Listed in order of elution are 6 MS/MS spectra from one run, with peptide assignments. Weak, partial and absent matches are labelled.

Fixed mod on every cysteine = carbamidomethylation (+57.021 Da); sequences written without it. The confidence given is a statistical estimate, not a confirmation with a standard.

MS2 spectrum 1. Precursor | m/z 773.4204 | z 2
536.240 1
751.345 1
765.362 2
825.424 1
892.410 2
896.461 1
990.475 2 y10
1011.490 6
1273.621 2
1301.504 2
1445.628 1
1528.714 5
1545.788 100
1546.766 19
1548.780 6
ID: KVQTVVDGLEGSDAK [tentative, 60%]; or something unlisted [tentative, 40%]

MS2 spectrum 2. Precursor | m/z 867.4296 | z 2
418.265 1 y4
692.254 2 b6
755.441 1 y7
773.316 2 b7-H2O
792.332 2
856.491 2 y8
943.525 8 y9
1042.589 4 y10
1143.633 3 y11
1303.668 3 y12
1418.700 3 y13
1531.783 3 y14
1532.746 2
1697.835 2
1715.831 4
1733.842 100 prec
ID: SDLDCTVSTSHILTGK [firm, 99%]
Chemical formula: C71H120N20O28S

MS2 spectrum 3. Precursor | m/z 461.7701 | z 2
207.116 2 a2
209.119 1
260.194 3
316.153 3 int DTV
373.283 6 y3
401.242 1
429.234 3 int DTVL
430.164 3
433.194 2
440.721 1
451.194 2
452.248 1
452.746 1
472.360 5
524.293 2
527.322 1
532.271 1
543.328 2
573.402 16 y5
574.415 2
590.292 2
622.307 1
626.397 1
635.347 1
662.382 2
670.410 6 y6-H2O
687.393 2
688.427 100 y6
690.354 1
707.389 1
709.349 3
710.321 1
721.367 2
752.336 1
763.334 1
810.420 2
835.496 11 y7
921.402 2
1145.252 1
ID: SFDTVLIK [firm, 99%]
Chemical formula: C43H71N9O13

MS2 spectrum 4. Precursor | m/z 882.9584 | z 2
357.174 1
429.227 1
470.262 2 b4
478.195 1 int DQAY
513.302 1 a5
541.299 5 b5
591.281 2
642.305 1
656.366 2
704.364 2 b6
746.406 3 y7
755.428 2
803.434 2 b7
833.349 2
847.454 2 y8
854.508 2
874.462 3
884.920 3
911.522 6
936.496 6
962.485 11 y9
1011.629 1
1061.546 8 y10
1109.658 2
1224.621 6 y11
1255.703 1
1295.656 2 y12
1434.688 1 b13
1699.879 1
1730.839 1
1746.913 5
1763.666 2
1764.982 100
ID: IIDQAYVDTSDNVLAK [good, 90%]
Chemical formula: C77H125N19O28

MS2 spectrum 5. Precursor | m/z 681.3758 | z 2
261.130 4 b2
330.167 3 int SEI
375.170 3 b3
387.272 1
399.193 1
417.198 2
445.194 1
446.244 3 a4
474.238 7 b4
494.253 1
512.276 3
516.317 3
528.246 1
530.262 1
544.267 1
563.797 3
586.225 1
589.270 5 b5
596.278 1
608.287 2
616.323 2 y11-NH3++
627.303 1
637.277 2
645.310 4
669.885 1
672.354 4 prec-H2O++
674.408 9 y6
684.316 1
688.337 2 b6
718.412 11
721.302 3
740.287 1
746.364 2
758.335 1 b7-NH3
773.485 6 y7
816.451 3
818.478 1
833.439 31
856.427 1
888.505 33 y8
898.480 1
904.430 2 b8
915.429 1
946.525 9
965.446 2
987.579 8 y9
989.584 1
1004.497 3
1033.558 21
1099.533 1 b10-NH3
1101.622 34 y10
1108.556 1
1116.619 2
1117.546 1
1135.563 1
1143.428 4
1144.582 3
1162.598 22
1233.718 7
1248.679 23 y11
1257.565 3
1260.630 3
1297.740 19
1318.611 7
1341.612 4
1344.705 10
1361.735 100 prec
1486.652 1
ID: IM[+15.9949]NVDVSEIVVK [good, 90%]
Chemical formula: C59H104N14O20S

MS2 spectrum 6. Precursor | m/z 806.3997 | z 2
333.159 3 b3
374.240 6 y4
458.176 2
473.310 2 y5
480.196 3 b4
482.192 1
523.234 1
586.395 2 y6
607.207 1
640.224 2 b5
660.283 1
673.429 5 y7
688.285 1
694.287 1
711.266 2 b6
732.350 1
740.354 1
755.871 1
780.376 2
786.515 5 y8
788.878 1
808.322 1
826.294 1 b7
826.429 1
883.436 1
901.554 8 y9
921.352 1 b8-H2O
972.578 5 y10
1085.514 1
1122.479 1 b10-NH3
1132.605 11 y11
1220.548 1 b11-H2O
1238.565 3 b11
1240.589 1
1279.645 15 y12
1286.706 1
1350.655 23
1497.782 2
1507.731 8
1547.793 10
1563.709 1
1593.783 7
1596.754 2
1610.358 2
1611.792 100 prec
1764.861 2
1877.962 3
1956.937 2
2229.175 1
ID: NFAM[+15.9949]CADLSLVLGGK [firm, 99%]
Chemical formula: C69H114N18O22S2

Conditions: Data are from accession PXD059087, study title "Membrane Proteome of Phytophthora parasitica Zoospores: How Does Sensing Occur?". The sample was taken from Phytophthora nicotianae. Cleaved with trypsin. Run on timsTOF Pro.